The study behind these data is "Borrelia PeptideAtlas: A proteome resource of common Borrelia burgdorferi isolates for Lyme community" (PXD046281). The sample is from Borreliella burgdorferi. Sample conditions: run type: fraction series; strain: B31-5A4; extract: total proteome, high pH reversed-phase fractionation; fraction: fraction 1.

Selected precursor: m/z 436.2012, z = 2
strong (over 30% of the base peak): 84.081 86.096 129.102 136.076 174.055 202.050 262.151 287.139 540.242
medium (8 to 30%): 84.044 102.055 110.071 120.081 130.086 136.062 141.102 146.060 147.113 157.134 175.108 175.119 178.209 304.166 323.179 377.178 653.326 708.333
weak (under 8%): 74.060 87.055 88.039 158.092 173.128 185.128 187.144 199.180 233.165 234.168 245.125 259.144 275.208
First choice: KKS[Phospho]AN[Deamidated]SR (0.90)
Mods: phosphorylation on S3 and deamidation on N5; Calculated mass: 870.3960 Da; Precursor mass error: -9.4 ppm; Backbone bonds with an ion: 3 of 6; Observed mass: 870.388 Da
Ion assignments:
175.119 → y1
262.151 → y2
377.178 → y3
158.092 → y1-NH3
245.125 → y2-NH3
323.179 → y6-H3PO4++
84.081 → immonium K-NH3